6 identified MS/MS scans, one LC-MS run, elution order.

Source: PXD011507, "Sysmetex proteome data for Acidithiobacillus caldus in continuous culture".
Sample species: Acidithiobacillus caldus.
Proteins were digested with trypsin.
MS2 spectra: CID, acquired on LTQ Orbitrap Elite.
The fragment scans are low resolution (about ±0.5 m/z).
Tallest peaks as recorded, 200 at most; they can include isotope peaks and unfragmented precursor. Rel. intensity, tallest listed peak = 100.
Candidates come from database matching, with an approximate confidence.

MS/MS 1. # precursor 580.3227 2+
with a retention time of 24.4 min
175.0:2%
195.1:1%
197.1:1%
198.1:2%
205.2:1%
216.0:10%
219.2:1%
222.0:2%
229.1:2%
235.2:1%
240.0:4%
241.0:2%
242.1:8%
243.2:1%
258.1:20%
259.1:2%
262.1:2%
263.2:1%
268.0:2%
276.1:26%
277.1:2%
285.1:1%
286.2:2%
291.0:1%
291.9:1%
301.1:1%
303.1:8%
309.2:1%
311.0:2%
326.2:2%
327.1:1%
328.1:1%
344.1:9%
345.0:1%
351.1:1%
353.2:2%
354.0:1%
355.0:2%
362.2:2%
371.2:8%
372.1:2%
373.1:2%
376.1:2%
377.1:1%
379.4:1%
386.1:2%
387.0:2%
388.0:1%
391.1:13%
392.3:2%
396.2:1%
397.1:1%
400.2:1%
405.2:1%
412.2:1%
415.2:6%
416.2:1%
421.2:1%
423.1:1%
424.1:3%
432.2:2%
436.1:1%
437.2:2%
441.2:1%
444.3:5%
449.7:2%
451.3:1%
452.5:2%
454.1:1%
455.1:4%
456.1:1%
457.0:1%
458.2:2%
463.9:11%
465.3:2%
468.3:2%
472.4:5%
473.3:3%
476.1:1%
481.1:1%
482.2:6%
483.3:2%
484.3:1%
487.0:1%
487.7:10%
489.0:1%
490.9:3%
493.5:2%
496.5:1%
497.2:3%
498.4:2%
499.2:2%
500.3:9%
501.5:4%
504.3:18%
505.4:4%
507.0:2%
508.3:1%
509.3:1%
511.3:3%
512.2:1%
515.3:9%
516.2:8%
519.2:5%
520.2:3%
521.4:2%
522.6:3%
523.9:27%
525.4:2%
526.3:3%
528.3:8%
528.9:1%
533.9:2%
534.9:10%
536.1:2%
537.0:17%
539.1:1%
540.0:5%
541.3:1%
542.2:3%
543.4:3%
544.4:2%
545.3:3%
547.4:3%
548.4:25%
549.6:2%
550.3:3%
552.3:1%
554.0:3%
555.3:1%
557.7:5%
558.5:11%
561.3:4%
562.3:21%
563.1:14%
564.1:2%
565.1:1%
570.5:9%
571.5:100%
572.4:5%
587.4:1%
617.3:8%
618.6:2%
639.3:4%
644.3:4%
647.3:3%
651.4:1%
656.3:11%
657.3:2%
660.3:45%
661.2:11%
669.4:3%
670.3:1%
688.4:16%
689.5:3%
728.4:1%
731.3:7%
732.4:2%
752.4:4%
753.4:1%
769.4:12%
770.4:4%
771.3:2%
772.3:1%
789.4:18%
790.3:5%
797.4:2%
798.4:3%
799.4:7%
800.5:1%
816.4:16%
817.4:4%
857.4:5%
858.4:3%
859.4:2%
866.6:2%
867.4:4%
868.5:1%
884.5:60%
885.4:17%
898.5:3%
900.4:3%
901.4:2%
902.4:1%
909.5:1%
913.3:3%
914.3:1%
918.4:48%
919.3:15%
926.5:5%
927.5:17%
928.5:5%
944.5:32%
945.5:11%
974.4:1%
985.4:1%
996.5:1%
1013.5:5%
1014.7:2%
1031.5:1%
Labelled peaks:
ion	m/z
y2	276.1
y3	391.1
y4	504.3
y5	617.3
y6	688.4
y7	816.4
y8	944.5
y9++	537.0
b2	216.0
b3	344.1
b5	543.4
b6	656.3
b7	769.4
b8	884.5
b9	1013.5
y2-H2O	258.1
y7-NH3	799.4
y8-H2O	926.5
y8-NH3	927.5
y8-H2O++	463.9
b2-H2O	198.1
b4-NH3	455.1
b5-NH3	526.3
b6-NH3	639.3
b8-NH3	867.4
a5	515.3
precursor-H2O++	571.5
y3 isotope	392.3
b4-NH3 isotope	456.1
y4 isotope	505.4
b6 isotope	657.3
y6 isotope	689.5
b7 isotope	770.4
y7-NH3 isotope	800.5
y7 isotope	817.4
b8-NH3 isotope	868.5
b8 isotope	885.4
y8-NH3 isotope	928.5
y8 isotope	945.5
Likeliest peptide: SKQQAIIDEK, 99%
Formula: C49H86N14O18
Stretches of unproven order: none

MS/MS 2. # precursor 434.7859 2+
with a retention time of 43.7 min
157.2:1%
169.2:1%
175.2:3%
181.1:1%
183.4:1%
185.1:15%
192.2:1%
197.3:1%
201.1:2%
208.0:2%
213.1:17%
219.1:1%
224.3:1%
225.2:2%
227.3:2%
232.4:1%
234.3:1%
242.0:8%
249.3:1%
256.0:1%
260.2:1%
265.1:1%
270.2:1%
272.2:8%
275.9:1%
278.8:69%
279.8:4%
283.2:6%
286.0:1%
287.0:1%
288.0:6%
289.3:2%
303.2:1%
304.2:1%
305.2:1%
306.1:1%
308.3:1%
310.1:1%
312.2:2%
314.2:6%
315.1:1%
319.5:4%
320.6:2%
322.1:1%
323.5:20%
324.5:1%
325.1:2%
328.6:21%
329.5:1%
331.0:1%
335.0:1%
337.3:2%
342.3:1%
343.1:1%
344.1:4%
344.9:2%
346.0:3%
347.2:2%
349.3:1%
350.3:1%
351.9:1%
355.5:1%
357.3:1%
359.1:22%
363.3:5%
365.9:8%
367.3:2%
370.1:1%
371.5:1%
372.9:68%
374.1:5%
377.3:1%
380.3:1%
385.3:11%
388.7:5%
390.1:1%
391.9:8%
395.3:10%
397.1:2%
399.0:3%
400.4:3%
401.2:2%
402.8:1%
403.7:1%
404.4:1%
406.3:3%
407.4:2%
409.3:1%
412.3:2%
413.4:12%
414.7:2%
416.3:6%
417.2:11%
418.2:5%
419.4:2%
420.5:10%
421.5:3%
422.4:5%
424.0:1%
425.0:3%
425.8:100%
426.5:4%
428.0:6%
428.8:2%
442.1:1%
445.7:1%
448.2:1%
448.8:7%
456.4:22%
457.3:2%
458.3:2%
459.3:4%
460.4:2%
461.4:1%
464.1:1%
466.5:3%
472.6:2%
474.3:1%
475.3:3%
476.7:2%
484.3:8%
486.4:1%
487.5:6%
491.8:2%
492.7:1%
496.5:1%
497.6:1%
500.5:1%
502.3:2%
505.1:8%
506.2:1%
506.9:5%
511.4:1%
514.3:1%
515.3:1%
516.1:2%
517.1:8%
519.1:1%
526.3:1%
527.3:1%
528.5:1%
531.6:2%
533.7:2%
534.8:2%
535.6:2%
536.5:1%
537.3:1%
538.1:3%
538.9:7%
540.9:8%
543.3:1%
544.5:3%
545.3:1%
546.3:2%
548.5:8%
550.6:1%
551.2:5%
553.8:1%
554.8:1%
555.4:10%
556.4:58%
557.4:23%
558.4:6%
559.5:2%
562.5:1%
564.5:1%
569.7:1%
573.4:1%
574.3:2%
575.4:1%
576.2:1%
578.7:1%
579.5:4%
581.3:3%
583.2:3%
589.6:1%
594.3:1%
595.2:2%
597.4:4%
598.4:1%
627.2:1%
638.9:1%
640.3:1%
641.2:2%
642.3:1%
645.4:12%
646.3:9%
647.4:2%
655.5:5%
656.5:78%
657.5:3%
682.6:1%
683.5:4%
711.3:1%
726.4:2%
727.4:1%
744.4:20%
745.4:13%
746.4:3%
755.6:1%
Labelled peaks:
ion	m/z
y1	175.2
y2	272.2
y3	385.3
y4	456.4
y5	555.4
y6	656.5
b2	213.1
b3	314.2
b4	413.4
b5	484.3
b6	597.4
b4-H2O	395.3
b6-H2O	579.5
a2	185.1
precursor-H2O++	425.8
y4 isotope	457.3
b6 isotope	598.4
y6 isotope	657.5
Likeliest peptide: LVTVAIPR, 99%
Formula: C40H73N11O10
Stretches of unproven order: L1-V2

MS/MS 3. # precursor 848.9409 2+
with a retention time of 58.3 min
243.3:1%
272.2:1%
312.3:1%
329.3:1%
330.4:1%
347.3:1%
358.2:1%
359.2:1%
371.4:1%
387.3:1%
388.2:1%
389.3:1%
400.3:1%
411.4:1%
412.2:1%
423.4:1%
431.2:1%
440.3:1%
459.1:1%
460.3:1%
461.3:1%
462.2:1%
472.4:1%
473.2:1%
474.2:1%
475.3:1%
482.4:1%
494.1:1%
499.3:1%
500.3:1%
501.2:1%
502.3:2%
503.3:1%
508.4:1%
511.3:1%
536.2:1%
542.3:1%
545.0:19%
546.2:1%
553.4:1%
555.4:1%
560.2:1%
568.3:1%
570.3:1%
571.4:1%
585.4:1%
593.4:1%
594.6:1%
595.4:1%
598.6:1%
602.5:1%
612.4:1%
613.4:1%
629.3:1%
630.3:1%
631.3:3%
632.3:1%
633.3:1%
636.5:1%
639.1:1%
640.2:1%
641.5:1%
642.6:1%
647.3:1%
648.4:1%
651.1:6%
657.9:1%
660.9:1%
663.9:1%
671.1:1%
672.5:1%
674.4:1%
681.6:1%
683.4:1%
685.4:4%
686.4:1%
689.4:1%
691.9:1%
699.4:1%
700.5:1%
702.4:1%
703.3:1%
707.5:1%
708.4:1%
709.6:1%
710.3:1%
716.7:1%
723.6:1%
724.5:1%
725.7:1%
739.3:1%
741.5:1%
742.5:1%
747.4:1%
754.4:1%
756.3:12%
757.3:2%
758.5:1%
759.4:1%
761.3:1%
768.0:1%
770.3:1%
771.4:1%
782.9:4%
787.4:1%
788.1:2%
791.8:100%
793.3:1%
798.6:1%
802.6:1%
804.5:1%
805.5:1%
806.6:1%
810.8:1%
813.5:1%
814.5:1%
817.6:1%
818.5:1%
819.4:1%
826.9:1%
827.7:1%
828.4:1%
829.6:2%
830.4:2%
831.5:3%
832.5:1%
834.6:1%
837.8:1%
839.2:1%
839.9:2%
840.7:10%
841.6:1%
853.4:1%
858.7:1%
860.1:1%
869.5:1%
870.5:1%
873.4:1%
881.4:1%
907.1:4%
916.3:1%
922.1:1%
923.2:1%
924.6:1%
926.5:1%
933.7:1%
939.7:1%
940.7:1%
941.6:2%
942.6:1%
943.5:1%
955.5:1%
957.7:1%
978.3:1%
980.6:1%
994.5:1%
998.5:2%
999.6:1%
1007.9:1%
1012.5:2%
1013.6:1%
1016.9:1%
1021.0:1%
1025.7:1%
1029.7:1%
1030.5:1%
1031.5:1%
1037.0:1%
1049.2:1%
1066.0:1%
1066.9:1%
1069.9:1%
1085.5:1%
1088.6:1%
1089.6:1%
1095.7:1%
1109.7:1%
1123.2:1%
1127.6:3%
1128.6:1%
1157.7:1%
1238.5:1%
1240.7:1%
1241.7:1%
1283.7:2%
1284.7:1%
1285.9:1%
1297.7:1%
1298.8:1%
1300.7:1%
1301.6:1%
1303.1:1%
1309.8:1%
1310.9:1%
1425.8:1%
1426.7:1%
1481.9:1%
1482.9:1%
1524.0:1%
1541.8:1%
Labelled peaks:
ion	m/z
y9++	545.0
y11++	651.1
y14++	791.8
b7	756.3
b7 isotope	757.3
Likeliest peptide: DAPLPDFAEEIARPR, 99%
Formula: C75H117N21O24
Stretches of unproven order: A2-L4, P5-D6, A8-R15

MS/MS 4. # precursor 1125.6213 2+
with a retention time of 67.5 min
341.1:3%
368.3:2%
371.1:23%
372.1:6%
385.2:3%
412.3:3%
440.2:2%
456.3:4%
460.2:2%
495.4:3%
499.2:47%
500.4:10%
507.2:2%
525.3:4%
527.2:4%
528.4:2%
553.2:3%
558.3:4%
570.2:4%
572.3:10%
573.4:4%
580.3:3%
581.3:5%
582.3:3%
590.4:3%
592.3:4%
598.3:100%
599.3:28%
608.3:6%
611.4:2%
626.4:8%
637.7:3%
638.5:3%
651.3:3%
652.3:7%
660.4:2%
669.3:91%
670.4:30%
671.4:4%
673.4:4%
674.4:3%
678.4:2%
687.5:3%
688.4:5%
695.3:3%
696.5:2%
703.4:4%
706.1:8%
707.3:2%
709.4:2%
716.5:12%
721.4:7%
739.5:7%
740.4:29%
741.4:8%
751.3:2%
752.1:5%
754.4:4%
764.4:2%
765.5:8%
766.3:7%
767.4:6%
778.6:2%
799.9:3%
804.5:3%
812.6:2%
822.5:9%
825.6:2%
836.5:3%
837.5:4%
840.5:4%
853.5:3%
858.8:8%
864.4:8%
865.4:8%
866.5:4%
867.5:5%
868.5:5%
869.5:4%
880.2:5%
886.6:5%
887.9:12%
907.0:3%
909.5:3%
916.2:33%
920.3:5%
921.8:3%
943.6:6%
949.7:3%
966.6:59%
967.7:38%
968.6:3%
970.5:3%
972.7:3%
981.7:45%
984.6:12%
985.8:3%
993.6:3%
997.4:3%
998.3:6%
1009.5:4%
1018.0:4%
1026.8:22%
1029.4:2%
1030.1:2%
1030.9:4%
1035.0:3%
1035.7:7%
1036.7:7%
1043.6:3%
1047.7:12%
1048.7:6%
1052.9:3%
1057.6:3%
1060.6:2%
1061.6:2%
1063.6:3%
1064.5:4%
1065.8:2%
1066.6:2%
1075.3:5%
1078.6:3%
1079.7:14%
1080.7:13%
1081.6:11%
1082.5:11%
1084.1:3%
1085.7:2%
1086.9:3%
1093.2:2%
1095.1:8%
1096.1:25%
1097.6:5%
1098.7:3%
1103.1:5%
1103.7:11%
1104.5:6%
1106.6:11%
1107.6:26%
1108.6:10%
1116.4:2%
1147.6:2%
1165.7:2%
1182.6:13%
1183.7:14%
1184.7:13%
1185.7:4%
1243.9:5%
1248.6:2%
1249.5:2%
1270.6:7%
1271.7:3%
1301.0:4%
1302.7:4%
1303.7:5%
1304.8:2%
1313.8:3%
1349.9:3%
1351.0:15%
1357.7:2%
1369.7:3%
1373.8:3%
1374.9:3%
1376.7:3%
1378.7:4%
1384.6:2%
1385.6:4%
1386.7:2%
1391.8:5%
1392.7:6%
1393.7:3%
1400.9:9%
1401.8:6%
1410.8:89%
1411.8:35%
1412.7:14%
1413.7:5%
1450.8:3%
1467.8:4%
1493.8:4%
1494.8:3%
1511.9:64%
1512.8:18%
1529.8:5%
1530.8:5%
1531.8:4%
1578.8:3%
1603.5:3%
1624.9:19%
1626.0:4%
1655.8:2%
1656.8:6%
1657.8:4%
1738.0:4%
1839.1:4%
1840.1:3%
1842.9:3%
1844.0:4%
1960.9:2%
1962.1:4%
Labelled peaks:
ion	m/z
y4	558.3
y8	984.6
y9	1097.6
y11	1313.8
y12	1410.8
y13	1511.9
y14	1624.9
y15	1738.0
y16	1839.1
y19++	1026.8
b5	412.3
b7	626.4
b8	739.5
b9	840.5
y8-H2O	966.6
y9-H2O	1079.7
y12-H2O	1392.7
y13-H2O	1493.8
b7-H2O	608.3
b8-H2O	721.4
b9-H2O	822.5
a7	598.3
a9	812.6
y8-H2O isotope	967.7
y9 isotope	1098.7
y12-H2O isotope	1393.7
y12 isotope	1411.8
y13 isotope	1512.8
y14 isotope	1626.0
y16 isotope	1840.1
Likeliest peptide: TPGGVTLITPESLGQQLHFVR, 99%
Formula: C101H164N28O30
Stretches of unproven order: T1-P2, G3-V5, E11-S12, G14-L17, H18-R21

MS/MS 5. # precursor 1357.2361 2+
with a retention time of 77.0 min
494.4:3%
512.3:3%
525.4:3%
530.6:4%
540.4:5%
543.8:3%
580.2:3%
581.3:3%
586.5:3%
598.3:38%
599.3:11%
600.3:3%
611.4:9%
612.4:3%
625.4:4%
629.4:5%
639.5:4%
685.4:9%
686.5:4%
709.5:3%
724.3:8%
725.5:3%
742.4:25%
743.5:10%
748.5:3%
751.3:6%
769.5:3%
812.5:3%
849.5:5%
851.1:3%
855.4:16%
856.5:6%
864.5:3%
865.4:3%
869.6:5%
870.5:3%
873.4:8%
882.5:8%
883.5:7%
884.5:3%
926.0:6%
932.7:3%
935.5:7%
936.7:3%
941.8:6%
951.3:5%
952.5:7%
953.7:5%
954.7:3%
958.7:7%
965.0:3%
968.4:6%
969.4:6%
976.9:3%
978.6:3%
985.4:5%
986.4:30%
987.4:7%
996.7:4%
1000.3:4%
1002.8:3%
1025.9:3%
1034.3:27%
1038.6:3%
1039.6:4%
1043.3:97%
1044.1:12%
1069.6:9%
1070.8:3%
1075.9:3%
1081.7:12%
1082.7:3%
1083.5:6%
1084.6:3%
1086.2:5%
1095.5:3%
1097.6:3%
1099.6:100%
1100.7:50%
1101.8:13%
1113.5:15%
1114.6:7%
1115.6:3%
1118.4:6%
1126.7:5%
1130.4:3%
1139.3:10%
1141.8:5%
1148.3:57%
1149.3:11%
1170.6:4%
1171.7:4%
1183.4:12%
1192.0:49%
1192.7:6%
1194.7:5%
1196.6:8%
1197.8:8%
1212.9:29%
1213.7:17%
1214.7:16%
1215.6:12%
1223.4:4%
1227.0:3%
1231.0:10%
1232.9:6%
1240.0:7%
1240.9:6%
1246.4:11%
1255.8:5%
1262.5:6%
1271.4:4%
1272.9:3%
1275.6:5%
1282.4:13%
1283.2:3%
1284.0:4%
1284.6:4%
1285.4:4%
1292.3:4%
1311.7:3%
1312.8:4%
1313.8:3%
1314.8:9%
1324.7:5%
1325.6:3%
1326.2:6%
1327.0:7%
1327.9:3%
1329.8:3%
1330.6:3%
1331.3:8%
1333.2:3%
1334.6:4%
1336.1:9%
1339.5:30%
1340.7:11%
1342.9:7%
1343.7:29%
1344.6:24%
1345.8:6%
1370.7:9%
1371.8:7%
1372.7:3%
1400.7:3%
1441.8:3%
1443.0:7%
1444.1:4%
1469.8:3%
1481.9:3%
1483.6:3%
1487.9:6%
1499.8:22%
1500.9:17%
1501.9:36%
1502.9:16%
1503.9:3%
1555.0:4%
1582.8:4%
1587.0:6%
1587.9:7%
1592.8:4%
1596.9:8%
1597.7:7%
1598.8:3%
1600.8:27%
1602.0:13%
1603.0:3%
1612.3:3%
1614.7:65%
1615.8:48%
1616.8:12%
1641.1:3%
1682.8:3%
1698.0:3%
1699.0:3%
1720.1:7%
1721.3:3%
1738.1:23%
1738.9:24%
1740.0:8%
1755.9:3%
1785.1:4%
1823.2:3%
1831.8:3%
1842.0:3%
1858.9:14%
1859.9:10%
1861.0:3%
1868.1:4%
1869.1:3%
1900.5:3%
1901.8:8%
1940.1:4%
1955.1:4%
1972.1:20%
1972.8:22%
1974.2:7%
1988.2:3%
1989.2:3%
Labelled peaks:
ion	m/z
y6	598.3
y7	685.4
y8	742.4
y9	855.4
y11	1099.6
y13	1343.7
y15	1499.8
y16	1600.8
y20++	1043.3
y22++	1148.3
b10	1113.5
b13	1370.7
b15	1614.7
b17	1858.9
b18++	986.4
y8-H2O	724.3
y11-H2O	1081.7
y12-H2O	1194.7
y16-H2O	1582.8
b6-H2O	611.4
b10-H2O	1095.5
b11-H2O	1196.6
b14-H2O	1483.6
y23++ or b23++	1192.0
y6 isotope	599.3
b6-H2O isotope	612.4
y7 isotope	686.5
y8 isotope	743.5
y9 isotope	856.5
y11-H2O isotope	1082.7
y11 isotope	1100.7
b10 isotope	1114.6
y13 isotope	1344.6
b13 isotope	1371.8
y15 isotope	1500.9
y16 isotope	1602.0
b15 isotope	1615.8
b17 isotope	1859.9
Likeliest peptide: MTVSPIPSYHTGVMLPFLGSPGLIAK, 99%
Formula: C126H201N29O33S2
Stretches of unproven order: M1-S4, P5-I6, P7-H10, G12-V13, M14-L15, P16-F17, P21-K26

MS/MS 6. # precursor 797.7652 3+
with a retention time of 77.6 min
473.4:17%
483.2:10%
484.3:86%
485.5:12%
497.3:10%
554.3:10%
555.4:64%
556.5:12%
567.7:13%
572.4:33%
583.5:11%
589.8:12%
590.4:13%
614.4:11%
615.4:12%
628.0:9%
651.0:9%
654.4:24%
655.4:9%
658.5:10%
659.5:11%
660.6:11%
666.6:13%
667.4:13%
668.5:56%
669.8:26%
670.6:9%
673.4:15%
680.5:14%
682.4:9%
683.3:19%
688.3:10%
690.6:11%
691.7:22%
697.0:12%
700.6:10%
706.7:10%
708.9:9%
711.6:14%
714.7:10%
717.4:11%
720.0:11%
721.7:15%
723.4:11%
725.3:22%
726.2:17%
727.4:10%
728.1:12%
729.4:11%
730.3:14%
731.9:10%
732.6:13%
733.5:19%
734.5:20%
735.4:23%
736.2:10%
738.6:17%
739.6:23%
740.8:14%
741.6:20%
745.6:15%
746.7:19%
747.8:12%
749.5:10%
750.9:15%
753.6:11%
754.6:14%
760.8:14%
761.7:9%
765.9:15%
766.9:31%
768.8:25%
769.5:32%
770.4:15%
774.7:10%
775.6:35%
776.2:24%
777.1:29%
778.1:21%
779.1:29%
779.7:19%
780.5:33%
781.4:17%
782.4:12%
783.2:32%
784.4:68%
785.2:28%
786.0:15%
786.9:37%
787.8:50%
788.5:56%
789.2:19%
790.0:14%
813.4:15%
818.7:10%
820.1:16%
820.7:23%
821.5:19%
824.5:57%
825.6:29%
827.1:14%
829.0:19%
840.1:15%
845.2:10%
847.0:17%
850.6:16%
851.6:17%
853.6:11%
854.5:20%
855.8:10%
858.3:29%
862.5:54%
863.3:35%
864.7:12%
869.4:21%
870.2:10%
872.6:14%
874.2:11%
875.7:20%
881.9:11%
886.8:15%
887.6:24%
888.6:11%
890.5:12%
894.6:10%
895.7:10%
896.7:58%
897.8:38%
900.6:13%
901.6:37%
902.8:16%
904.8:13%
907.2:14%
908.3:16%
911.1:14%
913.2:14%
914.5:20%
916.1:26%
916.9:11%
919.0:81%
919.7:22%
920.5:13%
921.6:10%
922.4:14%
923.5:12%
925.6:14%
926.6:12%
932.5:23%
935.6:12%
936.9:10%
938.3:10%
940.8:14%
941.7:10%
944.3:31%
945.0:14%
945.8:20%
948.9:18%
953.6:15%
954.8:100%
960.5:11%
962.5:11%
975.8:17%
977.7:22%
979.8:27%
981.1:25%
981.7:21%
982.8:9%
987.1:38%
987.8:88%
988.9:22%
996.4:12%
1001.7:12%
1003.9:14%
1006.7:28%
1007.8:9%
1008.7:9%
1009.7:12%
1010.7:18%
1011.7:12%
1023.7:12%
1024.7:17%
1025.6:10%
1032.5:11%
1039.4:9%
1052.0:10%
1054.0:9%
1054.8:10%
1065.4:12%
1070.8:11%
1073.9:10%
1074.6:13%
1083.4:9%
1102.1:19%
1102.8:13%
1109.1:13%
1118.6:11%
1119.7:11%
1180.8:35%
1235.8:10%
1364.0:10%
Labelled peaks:
ion	m/z
y4	484.3
y5	555.4
y6	668.5
y7	739.6
y8	854.5
y9	925.6
y14++	784.4
b6	654.4
b8	824.5
b14++	769.5
b16++	862.5
b17++	919.0
b18++	954.8
y4 isotope	485.5
y5 isotope	556.5
b6 isotope	655.4
y7 isotope	740.8
b8 isotope	825.6
Likeliest peptide: ISPQDLGIWNDVQADALAPIVR, 90%
Formula: C107H171N29O33
Stretches of unproven order: I1-L6, G7-I8, W9-Q13, P19-R22